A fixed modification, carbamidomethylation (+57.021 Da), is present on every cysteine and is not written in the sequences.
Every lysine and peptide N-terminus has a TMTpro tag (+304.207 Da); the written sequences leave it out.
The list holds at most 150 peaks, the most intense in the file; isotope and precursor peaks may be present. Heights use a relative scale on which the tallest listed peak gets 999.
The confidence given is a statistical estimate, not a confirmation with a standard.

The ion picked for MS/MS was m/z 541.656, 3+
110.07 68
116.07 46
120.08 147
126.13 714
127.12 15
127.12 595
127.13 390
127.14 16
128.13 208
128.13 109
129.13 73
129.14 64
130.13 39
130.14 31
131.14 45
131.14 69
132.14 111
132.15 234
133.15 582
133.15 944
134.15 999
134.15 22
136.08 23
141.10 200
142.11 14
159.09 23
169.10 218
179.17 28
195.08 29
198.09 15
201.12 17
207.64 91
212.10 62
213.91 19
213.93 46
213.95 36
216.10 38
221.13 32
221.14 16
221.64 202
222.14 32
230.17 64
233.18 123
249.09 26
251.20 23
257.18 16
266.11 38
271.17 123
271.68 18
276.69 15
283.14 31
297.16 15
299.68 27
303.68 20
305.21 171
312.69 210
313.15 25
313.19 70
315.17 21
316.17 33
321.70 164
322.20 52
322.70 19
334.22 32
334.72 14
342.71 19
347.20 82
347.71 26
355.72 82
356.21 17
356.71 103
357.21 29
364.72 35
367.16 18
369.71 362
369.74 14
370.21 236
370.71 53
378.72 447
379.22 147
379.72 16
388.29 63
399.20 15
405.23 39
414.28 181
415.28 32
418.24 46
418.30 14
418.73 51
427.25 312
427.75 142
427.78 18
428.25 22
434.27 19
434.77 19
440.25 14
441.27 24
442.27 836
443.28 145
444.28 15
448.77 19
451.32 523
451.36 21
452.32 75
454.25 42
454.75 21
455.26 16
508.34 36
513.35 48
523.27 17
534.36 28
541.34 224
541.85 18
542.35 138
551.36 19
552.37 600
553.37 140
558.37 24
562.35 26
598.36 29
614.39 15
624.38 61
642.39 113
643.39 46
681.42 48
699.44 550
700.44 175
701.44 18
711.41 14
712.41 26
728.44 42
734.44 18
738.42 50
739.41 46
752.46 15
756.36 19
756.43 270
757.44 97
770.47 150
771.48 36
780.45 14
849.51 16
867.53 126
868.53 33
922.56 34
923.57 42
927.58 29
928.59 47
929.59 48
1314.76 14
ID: HVTNPAFTK (confidence 99%)
Elemental formula: C62[13C]14H121N15[15N]4O19; Calculated monoisotopic mass: 1621.9437 Da; Bonds covered: 8 of 8; Protein: SWI/SNF complex subunit SMARCC1 (SMARCC1, Q92922); Residues: 95-103; Taxon: Homo sapiens
Peak labels: 110.07 (immonium H); 120.08 (immonium F); 126.13 (reporter); 127.12 (reporter); 127.12 (reporter); 127.13 (reporter); 127.14 (reporter); 128.13 (reporter); 128.13 (reporter); 129.13 (reporter); 129.14 (reporter); 130.13 (reporter); 130.14 (reporter); 131.14 (reporter); 131.14 (reporter); 132.14 (reporter); 132.15 (reporter); 133.15 (reporter); 133.15 (reporter); 134.15 (reporter); 134.15 (reporter); 141.10 (int(PA-CO)); 142.11 (int(PA-CO) M+1); 169.10 (int(PA)); 198.09 (int(TN-H2O)); 201.12 (int(VT)); 212.10 (int(NP)); 216.10 (int(TN)); 221.64 (b_1²⁺); 222.14 (b_1²⁺ M+1); 271.17 (b_2²⁺); 271.68 (b_2²⁺ M+1); 276.69 (y_2²⁺); 283.14 (int(NPA)); 297.16 (int(VTN-H2O)); 305.21 (whole tag); 312.69 (b_3-H2O²⁺); 313.15 (int(TNP)); 313.19 (b_3-H2O²⁺ M+1); 315.17 (int(VTN)); 316.17 (int(PAF)); 321.70 (b_3²⁺); 322.20 (b_3²⁺ M+1); 322.70 (b_3²⁺ M+2); 369.71 (b_4-H2O²⁺); 370.21 (b_4-NH3²⁺); 370.71 (b_4-NH3²⁺ M+1); 378.72 (b_4²⁺); 379.22 (b_4²⁺ M+1); 379.72 (b_4²⁺ M+2); 414.28 (a_1); 415.28 (a_1 M+1); 418.24 (b_5-H2O²⁺); 418.73 (b_5-NH3²⁺); 427.25 (b_5²⁺); 427.75 (b_5²⁺ M+1); 428.25 (b_5²⁺ M+2); 434.27 (y_5²⁺); 434.77 (y_5²⁺ M+1); 442.27 (b_1); 443.28 (b_1 M+1); 444.28 (b_1 M+2); 451.32 (y_1); 452.32 (y_1 M+1); 454.25 (b_6-NH3²⁺); 454.75 (b_6-NH3²⁺ M+1); 455.26 (b_6-NH3²⁺ M+2); 513.35 (a_2); 534.36 (y_2-H2O); 552.37 (y_2); 553.37 (y_2 M+1); 614.39 (a_3); 624.38 (b_3-H2O); 642.39 (b_3); 643.39 (b_3 M+1); 681.42 (y_3-H2O); 699.44 (y_3); 700.44 (y_3 M+1); 701.44 (y_3 M+2); 728.44 (a_4); 738.42 (b_4-H2O); 739.41 (b_4-NH3); 752.46 (y_4-H2O); 756.43 (b_4); 757.44 (b_4 M+1); 770.47 (y_4); 771.48 (y_4 M+1); 849.51 (y_5-H2O); 867.53 (y_5); 868.53 (y_5 M+1)

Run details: Biological source: Homo sapiens. Experimental condition: material: cells; health: childhood B cell precursor acute lymphoblastic leukemia; extract: soluble protein after heat treatment; fraction: 56. Digested with trypsin. Fragmentation by HCD; spectra measured on Q Exactive HF.